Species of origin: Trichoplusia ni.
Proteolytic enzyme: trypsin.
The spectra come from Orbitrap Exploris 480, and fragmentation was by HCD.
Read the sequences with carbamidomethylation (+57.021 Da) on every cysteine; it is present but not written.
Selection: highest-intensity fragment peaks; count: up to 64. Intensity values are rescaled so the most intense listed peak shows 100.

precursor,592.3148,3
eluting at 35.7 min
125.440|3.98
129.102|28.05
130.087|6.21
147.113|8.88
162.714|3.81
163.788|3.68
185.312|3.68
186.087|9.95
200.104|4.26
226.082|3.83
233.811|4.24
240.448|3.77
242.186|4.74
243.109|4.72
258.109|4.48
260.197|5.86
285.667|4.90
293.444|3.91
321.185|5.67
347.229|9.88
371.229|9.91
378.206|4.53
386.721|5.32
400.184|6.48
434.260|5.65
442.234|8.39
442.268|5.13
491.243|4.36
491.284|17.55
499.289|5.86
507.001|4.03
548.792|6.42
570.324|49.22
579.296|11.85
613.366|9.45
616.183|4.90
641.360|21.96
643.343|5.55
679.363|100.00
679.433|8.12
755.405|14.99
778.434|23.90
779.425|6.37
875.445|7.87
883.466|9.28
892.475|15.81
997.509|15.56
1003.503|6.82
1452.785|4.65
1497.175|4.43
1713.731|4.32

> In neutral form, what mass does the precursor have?
1773.923 Da. Working: subtract the proton mass 1.00728 from the m/z, then multiply by 3.

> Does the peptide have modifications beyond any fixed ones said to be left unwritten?
None.

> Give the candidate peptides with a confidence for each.
KIEAGAANQNVSTGSSLK
Certainty: 99%
Close rivals: none in contention

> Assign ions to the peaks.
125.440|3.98 n/a
129.102|28.05 y(1)-H2O
130.087|6.21 y(1)-NH3
147.113|8.88 y(1)
162.714|3.81 n/a
163.788|3.68 n/a
185.312|3.68 n/a
186.087|9.95 AN internal
200.104|4.26 AGA internal
226.082|3.83 n/a
233.811|4.24 n/a
240.448|3.77 n/a
242.186|4.74 b(2)
243.109|4.72 NQ internal
258.109|4.48 EAG internal
260.197|5.86 y(2)
285.667|4.90 b(6) 2+
293.444|3.91 n/a
321.185|5.67 b(7) 2+
347.229|9.88 y(3)
371.229|9.91 b(3)
378.206|4.53 b(8) 2+
386.721|5.32 n/a
400.184|6.48 n/a
434.260|5.65 y(4)
442.234|8.39 b(9) 2+
442.268|5.13 b(4)
491.243|4.36 n/a
491.284|17.55 y(5)
499.289|5.86 b(5)
507.001|4.03 n/a
548.792|6.42 b(11) 2+
570.324|49.22 b(6)
579.296|11.85 n/a
613.366|9.45 a(7)
616.183|4.90 n/a
641.360|21.96 b(7)
643.343|5.55 n/a
679.363|100.00 y(7)
679.433|8.12 n/a
755.405|14.99 b(8)
778.434|23.90 y(8)
779.425|6.37 n/a
875.445|7.87 y(9)-NH3
883.466|9.28 b(9)
892.475|15.81 y(9)
997.509|15.56 b(10)
1003.503|6.82 y(10)-NH3
1452.785|4.65 n/a
1497.175|4.43 n/a
1713.731|4.32 n/a

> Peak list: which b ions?
b2, b3, b4, b5, b6, b7, b8, b9, b10 and b11.

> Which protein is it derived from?
INO80 complex subunit E (LOC113498582, A0A7E5W2E3), residues 131 to 148.